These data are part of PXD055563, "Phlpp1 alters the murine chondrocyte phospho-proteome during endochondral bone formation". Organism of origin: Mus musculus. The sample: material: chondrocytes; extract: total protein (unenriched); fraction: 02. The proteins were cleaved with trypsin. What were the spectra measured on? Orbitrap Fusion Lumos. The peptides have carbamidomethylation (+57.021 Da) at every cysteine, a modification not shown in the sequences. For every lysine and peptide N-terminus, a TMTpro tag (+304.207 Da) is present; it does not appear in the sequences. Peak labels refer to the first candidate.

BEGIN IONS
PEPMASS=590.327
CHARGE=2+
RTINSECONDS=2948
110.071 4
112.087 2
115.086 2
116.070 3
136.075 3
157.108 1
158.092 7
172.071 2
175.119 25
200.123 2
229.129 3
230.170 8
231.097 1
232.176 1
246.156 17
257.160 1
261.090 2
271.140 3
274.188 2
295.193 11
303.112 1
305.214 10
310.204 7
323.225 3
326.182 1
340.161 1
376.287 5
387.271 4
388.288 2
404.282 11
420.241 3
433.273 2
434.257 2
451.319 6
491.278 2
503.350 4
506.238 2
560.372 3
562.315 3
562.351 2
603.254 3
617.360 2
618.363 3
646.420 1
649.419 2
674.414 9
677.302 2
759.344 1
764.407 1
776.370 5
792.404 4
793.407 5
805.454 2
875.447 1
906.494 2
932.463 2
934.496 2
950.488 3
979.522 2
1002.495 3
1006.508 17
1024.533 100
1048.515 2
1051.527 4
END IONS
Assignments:
  175.119 y1 +R
  246.156 y2 +A
  506.238 y4 +ME
  677.302 y6 +GN
  776.370 y7 +V
  404.282 b1 +V
  503.350 b2 +V
  560.372 b3 +G
  674.414 b4 +N
  805.454 b5 +M
  934.496 b6 +E
  157.108 y1-18
  158.092 y1-17
  229.129 y2-17
  603.254 y5-17
  759.344 y7-17
  376.287 a1
  646.420 a4
  271.140 internal VGN
  303.112 internal GNM
  112.087 imm. R-17
  305.214 tag ion
Shortlist:
* VVGNMEAR, probability 0.99
Modifications: only the fixed ones; Chemical formula: C43[13C]7H87N13[15N]2O15S; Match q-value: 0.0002; Species: Mus musculus; Observed mass: 1178.639 Da
Further peaks fit a co-eluting peptide: GAETELVR, charge 2, m/z 589.84; its peaks: y2 274.188, y3 387.271, b2 433.273, b3 562.315, y5 617.360, b5 792.404